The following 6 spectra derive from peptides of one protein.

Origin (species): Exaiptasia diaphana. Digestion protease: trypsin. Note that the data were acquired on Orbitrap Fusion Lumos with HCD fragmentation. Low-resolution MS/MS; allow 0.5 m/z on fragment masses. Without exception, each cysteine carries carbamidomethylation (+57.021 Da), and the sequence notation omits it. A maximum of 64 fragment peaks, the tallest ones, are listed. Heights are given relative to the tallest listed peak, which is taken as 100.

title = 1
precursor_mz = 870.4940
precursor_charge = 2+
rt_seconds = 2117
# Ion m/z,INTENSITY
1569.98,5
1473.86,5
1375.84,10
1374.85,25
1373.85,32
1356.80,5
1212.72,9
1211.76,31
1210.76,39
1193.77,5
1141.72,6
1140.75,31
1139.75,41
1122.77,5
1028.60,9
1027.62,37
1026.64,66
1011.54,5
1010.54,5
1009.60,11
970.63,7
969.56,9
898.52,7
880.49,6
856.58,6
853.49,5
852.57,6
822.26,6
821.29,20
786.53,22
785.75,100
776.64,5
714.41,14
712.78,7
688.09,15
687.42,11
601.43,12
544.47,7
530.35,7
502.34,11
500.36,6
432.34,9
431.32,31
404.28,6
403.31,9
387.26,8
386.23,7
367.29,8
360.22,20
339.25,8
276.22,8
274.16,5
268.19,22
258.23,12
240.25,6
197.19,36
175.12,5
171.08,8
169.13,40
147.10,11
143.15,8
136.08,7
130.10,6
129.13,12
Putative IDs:
1. VAPVYAIGVRPNVQEK, probability 0.99
Assigned peaks:
mz,ion
129.13,y1-H2O
136.08,Imm-Y
143.15,a2
147.10,y1
171.08,b2
240.25,a3
258.23,y2-H2O
268.19,b3
276.22,y2
339.25,a4
367.29,b4
386.23,y3-H2O
387.26,y3-NH3
404.28,y3
502.34,a5
530.35,b5
601.43,b6
687.42,y12^2
714.41,y6 or b7
776.64,y14-H2O^2
785.75,y14^2
821.29,y15^2
969.56,y8
970.63,y8+i
1009.60,b10-NH3 or y9-NH3
1026.64,y9
1027.62,y9+i
1122.77,y10-NH3
1139.75,y10
1140.75,y10+i
1193.77,y11-NH3
1210.76,y11
1211.76,y11+i
1356.80,y12-NH3
1373.85,y12
1374.85,y12+i
1569.98,y14

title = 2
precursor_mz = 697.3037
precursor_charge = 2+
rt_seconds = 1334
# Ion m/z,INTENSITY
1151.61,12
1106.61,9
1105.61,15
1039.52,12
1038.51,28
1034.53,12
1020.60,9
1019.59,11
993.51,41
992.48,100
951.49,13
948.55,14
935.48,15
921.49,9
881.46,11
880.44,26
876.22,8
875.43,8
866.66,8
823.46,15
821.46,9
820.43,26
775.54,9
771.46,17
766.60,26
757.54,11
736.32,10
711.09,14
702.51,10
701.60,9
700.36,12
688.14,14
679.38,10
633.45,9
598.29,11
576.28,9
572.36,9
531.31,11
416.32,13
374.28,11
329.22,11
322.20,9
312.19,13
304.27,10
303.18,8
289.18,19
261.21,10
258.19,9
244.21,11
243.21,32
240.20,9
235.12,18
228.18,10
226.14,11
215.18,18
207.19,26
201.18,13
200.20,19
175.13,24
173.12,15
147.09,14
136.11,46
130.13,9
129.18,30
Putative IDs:
1. SSNIGDCEDLQR, probability 0.99
Assigned peaks:
mz,ion
147.09,a2
175.13,b2 or y1
261.21,a3
289.18,b3
303.18,y2
374.28,a4
416.32,y3
531.31,y4
820.43,y6
821.46,y6+i
935.48,y7
992.48,y8
993.51,y8+i
1105.61,y9
1106.61,y9+i

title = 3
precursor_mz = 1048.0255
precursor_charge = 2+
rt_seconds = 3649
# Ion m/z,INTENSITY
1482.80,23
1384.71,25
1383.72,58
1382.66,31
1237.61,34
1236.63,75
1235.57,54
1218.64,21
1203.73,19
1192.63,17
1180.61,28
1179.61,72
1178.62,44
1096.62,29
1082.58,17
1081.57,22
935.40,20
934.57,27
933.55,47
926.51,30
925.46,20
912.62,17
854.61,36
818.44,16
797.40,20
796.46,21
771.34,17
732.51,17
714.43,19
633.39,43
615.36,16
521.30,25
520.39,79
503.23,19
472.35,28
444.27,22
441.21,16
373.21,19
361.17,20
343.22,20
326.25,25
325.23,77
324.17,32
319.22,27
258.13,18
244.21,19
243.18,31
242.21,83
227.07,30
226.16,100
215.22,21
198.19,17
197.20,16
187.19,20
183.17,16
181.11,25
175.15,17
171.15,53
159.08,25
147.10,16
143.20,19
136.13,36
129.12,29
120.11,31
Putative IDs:
1. VAAFPQVFGPGVEYNAETAK, probability 0.99
Assigned peaks:
mz,ion
120.11,Imm-F
129.12,y1-H2O
136.13,Imm-Y
143.20,a2
147.10,y1
171.15,b2
242.21,b3
319.22,y3
361.17,a4
615.36,y6-H2O
633.39,y6
732.51,y14-H2O^2
796.46,y7
925.46,y8
1081.57,y10
1082.58,y10+i
1178.62,y11
1218.64,y12-NH3
1235.57,y12
1382.66,y13

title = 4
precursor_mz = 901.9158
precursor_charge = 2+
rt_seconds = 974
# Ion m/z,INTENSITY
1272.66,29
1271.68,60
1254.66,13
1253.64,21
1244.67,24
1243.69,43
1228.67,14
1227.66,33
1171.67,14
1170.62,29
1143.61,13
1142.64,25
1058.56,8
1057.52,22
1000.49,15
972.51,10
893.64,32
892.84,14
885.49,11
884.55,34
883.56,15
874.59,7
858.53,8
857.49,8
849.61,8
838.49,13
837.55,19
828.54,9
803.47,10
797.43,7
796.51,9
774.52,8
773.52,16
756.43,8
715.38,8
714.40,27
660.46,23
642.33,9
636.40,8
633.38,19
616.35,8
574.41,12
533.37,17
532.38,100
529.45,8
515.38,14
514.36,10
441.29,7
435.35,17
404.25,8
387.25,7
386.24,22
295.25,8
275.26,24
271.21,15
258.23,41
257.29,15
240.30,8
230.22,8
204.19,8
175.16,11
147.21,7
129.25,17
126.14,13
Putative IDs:
1. GGRPACDNTAGLTPCQK, probability 0.99
Assigned peaks:
mz,ion
147.21,y1
257.29,y2-H2O
258.23,y2-NH3
271.21,b3
275.26,y2
435.35,y3
514.36,y4-H2O
515.38,y4-NH3
529.45,b11^2
532.38,y4
533.37,y4+i
616.35,y5-NH3
633.38,y5
636.40,b13^2
714.40,b7
715.38,b7+i
803.47,y7
828.54,b8
857.49,y8-NH3
874.59,y8
892.84,parent-H2O^2
972.51,a10
1000.49,b10
1057.52,b11
1058.56,b11+i
1142.64,a12
1170.62,b12
1171.67,b12+i
1243.69,a13
1253.64,b13-H2O
1271.68,b13
1272.66,b13+i

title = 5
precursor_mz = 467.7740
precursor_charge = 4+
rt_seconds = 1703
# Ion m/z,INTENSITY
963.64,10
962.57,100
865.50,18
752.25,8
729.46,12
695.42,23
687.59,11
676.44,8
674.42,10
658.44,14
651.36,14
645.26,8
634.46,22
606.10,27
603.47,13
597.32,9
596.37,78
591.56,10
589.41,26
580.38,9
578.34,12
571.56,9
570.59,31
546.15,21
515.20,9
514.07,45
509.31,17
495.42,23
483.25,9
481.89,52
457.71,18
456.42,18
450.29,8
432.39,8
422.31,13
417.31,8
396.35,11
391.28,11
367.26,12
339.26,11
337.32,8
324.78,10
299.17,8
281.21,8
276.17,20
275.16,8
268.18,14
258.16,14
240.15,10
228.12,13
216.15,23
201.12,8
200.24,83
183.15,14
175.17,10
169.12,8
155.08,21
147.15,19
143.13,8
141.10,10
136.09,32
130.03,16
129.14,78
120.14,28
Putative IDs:
1. KVAPVYAIGVRPNVQEK, probability 0.99
Assigned peaks:
mz,ion
129.14,y1-H2O
136.09,Imm-Y
147.15,y1
200.24,a2
228.12,b2
258.16,y2-H2O
276.17,y2
281.21,b3-H2O
299.17,b3
396.35,b4
450.29,b9^2
495.42,b5
514.07,y9^2
570.59,y10^2
578.34,b11^2
606.10,y11^2
658.44,b6
687.59,y12^2
729.46,b7

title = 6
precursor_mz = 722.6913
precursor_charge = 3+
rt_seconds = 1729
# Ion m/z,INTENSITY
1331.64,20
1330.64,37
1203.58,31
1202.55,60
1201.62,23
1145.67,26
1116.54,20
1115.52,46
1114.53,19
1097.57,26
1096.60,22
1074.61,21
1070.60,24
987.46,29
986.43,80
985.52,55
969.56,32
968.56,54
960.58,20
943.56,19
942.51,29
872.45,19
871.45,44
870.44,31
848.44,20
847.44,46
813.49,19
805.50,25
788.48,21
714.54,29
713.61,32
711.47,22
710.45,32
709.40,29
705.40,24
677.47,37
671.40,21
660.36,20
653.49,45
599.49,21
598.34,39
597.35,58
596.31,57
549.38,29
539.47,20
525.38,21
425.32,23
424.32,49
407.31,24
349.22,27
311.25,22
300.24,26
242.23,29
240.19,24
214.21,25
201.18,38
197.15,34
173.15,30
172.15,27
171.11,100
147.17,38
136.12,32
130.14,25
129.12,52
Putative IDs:
1. GRPLTQCEQQYQQSLTTK, probability 0.99
Assigned peaks:
mz,ion
129.12,y1-H2O
136.12,Imm-Y
147.17,y1
197.15,b2-NH3
214.21,b2
311.25,b3
349.22,y3
407.31,b4-NH3 or b7^2
424.32,b4
525.38,b5
549.38,y5
653.49,b6
660.36,y6-NH3
677.47,y6
788.48,y7-NH3
805.50,y7
813.49,b7
942.51,b8
943.56,b8+i
968.56,y8
969.56,y8+i
1070.60,b9
1096.60,y9

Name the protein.
Uncharacterized protein (A0A913YK56).